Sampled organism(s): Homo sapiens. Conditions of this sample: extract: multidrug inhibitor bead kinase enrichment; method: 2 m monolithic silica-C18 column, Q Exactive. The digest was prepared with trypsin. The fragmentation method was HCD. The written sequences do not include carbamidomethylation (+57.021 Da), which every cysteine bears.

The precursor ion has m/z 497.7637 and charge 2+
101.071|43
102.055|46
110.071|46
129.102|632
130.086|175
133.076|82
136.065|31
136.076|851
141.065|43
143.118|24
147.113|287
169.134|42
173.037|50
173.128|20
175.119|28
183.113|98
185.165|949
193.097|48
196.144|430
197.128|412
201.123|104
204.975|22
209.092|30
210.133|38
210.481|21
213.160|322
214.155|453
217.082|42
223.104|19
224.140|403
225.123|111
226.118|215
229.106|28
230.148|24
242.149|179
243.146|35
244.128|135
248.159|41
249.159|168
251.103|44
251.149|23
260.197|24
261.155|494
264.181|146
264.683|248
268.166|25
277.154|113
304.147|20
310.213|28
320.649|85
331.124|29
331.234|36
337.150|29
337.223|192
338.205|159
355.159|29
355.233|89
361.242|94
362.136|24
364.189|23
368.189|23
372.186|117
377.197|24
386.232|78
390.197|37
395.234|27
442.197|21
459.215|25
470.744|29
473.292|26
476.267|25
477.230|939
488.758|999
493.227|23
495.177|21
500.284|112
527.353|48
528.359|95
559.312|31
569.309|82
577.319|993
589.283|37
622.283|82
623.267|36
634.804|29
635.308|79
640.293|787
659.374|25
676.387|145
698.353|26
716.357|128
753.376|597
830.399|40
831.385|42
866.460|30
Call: QLLYSENK, probability 99%
Elemental formula: C44H71N11O15
Calculated monoisotopic mass: 993.5131 Da
Error: -0.3 ppm
Bond coverage: 7 of 7
Organism: Homo sapiens
Precursor neutral mass: 993.513 Da
What each peak is: a1+ (101.07); imm. E (102.06); y1-H2O+ (129.10); y1-NH3+ (130.09); imm. Y (136.08); y1+ (147.11); a2+ (214.16); internal SE (217.08); b2-H2O+ (224.14); b2-NH3+ (225.12); b2+ (242.15); y2-H2O+ (243.15); y2-NH3+ (244.13); internal LY-CO (249.16); internal YS (251.10); y2+ (261.16); internal LY (277.15); y5++ (320.65); internal SEN (331.12); b3-H2O+ (337.22); b3-NH3+ (338.21); b3+ (355.23); internal LYS (364.19); y6-H2O++ (368.19); y3-H2O+ (372.19); y3+ (390.20); y4-H2O+ (459.22); y4+ (477.23); precursor-H2O++ (488.76); internal LYSE (493.23); b4-H2O+ (500.28); y5-H2O+ (622.28); y5-NH3+ (623.27); y5+ (640.29); b6-H2O+ (716.36); y6+ (753.38); b7-H2O+ (830.40); b7-NH3+ (831.39); y7+ (866.46)